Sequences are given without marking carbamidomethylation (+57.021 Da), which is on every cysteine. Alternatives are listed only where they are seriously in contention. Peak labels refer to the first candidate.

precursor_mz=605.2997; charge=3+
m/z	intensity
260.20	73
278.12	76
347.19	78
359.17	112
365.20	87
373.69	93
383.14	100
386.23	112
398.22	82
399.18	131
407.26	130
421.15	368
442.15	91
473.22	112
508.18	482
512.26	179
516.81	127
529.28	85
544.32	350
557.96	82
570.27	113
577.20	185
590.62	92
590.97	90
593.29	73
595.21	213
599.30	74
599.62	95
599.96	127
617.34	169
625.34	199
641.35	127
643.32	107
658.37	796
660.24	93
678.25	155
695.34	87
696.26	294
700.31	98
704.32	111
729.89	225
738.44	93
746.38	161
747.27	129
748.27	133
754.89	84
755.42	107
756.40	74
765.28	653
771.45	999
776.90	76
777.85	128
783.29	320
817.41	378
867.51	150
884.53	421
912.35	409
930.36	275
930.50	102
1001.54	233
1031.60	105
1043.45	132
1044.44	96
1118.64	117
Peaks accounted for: {"y2+": 260.20, "y6++": 386.23, "internal NHF": 399.18, "y3+": 407.26, "internal INHF": 512.26, "y4+": 544.32, "p-H2O+++": 599.30, "p-NH3+++": 599.62, "y5-NH3+": 641.35, "y5+": 658.37, "b12++": 704.32, "y6+": 771.45, "b13++": 777.85, "b9+": 1043.45}
Rank 1: QTVDSYMFAINHFLK
Conf.: fairly confident
Could also be: none
Mods: none
Precursor error: -5.3 ppm
Intensity explained: 29%
Bonds covered: 5 of 14
Precursor neutral mass: 1812.877 Da
Order not fixed by the main ion series: Q1-A9, L14-K15

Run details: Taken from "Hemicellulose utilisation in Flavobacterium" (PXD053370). Species sampled: Flavobacterium sp. F52. Experimental condition: strain: DSM2064 (UW101); material: whole cells; medium: minimal A medium with xyloglucan. Digest: trypsin. The instrument in this experiment was Orbitrap Fusion.